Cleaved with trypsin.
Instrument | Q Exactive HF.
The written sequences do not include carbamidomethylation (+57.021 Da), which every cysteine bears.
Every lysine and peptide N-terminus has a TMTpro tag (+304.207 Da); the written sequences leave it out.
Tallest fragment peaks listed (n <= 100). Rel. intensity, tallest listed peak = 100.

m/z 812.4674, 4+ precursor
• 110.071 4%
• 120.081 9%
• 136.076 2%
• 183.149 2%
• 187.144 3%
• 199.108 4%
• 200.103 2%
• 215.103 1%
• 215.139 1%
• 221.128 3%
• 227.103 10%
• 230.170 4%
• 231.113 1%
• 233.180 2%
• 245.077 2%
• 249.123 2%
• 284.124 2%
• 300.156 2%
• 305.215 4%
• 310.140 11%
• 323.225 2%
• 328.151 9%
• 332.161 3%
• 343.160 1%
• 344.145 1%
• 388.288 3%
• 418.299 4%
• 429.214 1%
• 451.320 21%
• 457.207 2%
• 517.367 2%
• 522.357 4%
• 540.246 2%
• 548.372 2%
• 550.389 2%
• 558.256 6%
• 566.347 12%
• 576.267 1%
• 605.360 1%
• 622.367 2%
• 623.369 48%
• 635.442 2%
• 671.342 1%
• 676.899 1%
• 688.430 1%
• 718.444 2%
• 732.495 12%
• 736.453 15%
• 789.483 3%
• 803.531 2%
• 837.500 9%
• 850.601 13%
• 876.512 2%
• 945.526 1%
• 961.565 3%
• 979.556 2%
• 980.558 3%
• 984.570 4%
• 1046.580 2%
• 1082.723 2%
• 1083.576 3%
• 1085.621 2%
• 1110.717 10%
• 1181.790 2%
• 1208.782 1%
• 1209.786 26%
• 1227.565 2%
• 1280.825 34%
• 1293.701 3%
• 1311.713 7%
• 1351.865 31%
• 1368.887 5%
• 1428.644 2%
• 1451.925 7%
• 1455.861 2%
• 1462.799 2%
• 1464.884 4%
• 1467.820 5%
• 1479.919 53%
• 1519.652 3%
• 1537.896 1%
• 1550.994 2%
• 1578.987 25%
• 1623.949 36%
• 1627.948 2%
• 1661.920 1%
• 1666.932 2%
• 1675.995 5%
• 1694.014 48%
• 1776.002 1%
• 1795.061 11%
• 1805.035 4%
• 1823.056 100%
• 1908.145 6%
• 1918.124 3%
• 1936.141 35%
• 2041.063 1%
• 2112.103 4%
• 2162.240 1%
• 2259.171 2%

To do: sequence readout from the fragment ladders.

A precursor at m/z 812.4674 with charge 4+ means a neutral mass of 3245.840 Da.

y-ion ladder, read starting at the C-terminus, from H2O plus a proton (19.018):
y1 451.320: +432.302 = K(+304.21)
y2 566.347: +115.027 = D
y3 623.369: +57.022 = G
y4 736.453: +113.084 = L/I
y5 837.500: +101.047 = T
y6 984.570: +147.070 = F
y7 1085.621: +101.051 = T
y9 1311.713: +226.092 = possibly E + P (order not shown)
MH+ minus the last y ion: 1935.13 = unidentified residues

b ladder, starting at 1.007 for a proton, read from the N-terminus:
b1 418.299: +417.292 = L/I with the terminal +304.21
b2 850.601: +432.302 = K(+304.21)
b4 1110.717: +260.116 = possibly L/I + M(+15.99), or P + Y (order not shown)
b5 1209.786: +99.069 = V
b6 1280.825: +71.039 = A
b7 1351.865: +71.040 = A
b8 1479.919: +128.054 = Q
b9 1578.987: +99.068 = V
b10 1694.014: +115.027 = D
b11 1823.056: +129.042 = E
b12 1936.141: +113.085 = L/I
b14 2162.240: +226.099 = possibly E + P (order not shown)

Putting the steps together: LK<gap 260.116>VAAQVDEL<gap 226.099>TFTLGDK. This is not a full sequence. I and L are not distinguished.

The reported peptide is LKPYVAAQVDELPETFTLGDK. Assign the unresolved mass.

- PY: calculated 260.116, observed 260.116
- PE: calculated 226.095, observed 226.099
Its calculated mass is 3245.837 Da, and the precursor gives 3245.840.

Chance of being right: 99%
Fragment matches: {"451.32": "y1", "566.35": "y2", "623.37": "y3", "736.45": "y4", "837.50": "y5", "984.57": "y6", "1085.62": "y7", "1311.71": "y9", "418.30": "b1", "850.60": "b2", "1110.72": "b4", "1209.79": "b5", "1280.83": "b6", "1351.87": "b7", "1479.92": "b8", "1578.99": "b9", "1694.01": "b10", "1823.06": "b11", "1936.14": "b12", "2162.24": "b14", "605.36": "y3-H2O", "718.44": "y4-H2O", "1293.70": "y9-H2O", "1676.00": "b10-H2O", "1805.04": "b11-H2O", "1918.12": "b12-H2O", "1082.72": "a4", "1181.79": "a5", "1451.93": "a8", "1550.99": "a9", "1795.06": "a11", "1908.15": "a12", "187.14": "int TL-CO", "199.11": "int PE-CO", "200.10": "int AQ", "215.10": "int VD", "215.14": "int TL", "221.13": "int TF-CO", "227.10": "int PE", "231.11": "int TF-H2O", "245.08": "int DE", "249.12": "int TF", "310.14": "int PET-H2O", "328.15": "int PET", "343.16": "int QVD", "344.15": "int VDE", "576.27": "int PETFT", "120.08": "imm(F)", "136.08": "imm(Y)", "305.22": "whole tag"}